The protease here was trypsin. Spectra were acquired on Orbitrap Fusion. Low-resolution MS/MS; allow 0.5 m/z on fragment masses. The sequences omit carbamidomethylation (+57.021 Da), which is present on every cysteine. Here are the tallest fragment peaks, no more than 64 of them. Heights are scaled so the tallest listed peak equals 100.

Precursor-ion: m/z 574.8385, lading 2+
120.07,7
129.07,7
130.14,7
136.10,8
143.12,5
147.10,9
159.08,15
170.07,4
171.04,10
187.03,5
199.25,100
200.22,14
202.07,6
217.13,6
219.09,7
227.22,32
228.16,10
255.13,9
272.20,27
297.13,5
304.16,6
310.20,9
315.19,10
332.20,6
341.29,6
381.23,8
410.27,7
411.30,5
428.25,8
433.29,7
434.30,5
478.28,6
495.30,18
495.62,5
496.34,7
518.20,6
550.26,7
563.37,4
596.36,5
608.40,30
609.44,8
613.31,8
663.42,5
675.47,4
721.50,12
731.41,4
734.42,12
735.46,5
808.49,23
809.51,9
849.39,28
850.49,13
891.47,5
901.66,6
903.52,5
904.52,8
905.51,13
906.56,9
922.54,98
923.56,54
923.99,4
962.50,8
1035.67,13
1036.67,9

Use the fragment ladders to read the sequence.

The neutral mass is 1147.662 Da for the 2+ precursor at m/z 574.8385.

Reading the y ions from the C-terminus, with water plus a proton (19.018) as the start:
y1 147.10: +128.08 = K/Q
y2 310.20: +163.10 = Y
y3 381.23: +71.03 = A
y4 495.30: +114.07 = N
y5 608.40: +113.10 = L/I
y6 721.50: +113.10 = L/I
y7 808.49: +86.99 = S
y8 922.54: +114.05 = N
y9 1035.67: +113.13 = L/I
What remains between the final y ion and the whole peptide (MH+)? 113.00 = L/I

b ladder, read from the N-terminal end, beginning with a proton (1.007):
b2 227.22: +226.21 = a gap consistent with E + P, or L/I + L/I
b3 341.29: +114.07 = N
b4 428.25: +86.96 = S

The matched peptide is IINSIINAYK, calculated mass 1147.660 Da. The ladders do not distinguish L from I or K from Q.

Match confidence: 99%
Ion assignments:
147.10 y1
310.20 y2
381.23 y3
495.30 y4
608.40 y5
721.50 y6
808.49 y7
922.54 y8
1035.67 y9
227.22 b2
341.29 b3
428.25 b4
129.07 y1-H2O
478.28 y4-NH3
904.52 y8-H2O
905.51 y8-NH3
410.27 b4-H2O
199.25 a2
136.10 imm(Y)
609.44 y5 13C
809.51 y7 13C
906.56 y8-NH3 13C
923.56 y8 13C
1036.67 y9 13C